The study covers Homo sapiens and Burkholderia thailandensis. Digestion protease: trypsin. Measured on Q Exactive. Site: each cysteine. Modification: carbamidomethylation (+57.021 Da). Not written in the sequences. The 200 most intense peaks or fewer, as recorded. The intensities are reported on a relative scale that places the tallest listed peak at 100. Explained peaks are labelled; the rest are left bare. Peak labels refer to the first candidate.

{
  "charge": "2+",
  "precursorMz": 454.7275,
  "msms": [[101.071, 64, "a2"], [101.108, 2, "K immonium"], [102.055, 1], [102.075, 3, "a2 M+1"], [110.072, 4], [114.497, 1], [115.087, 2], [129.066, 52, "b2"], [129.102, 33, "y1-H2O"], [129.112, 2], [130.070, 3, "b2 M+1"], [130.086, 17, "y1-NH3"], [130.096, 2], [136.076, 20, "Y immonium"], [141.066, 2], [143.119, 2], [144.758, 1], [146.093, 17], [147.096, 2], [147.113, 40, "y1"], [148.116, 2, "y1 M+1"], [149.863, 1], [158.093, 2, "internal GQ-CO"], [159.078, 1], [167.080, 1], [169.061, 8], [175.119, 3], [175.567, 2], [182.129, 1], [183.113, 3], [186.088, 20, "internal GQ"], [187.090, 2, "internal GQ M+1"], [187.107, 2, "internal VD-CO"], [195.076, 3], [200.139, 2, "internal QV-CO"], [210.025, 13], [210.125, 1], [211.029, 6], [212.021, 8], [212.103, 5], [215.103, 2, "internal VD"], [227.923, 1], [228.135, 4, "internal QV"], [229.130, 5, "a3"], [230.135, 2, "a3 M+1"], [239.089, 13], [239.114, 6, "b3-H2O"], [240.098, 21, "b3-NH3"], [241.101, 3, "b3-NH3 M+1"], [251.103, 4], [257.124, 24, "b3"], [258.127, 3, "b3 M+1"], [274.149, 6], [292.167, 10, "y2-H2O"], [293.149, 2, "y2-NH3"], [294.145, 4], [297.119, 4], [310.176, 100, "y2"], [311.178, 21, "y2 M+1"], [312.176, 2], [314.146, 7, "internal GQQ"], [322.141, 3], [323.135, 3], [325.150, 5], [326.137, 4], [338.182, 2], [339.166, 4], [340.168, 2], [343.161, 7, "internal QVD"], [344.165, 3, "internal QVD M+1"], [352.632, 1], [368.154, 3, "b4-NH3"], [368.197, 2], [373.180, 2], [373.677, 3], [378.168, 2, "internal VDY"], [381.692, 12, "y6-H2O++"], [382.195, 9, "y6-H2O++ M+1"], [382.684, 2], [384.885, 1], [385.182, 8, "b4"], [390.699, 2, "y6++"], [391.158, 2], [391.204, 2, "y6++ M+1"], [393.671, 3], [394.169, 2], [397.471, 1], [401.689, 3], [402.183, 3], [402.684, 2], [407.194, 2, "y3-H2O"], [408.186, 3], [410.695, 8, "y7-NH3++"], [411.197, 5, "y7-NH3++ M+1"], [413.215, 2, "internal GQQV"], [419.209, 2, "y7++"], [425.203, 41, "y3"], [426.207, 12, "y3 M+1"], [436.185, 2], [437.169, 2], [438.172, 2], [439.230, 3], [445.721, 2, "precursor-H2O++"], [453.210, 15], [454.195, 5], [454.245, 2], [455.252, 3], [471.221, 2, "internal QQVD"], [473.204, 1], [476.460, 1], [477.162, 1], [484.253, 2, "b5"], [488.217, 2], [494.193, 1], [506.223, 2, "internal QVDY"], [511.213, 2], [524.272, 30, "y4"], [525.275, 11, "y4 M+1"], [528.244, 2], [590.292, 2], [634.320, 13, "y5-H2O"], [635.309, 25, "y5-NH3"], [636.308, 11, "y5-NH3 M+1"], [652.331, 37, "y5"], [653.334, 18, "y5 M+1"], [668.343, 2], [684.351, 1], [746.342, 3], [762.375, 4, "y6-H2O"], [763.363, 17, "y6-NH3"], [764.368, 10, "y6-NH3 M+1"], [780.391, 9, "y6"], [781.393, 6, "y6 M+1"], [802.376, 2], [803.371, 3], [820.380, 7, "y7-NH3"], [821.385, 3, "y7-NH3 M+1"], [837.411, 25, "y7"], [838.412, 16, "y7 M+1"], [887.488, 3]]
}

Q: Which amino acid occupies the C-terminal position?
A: Lysine, i.e. K.

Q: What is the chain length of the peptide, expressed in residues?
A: Length: 8 residues.

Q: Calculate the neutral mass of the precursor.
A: 907.440 Da = 2 × (m/z − 1.00728).

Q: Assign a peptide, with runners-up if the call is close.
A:
- AGQQVDYK - almost certain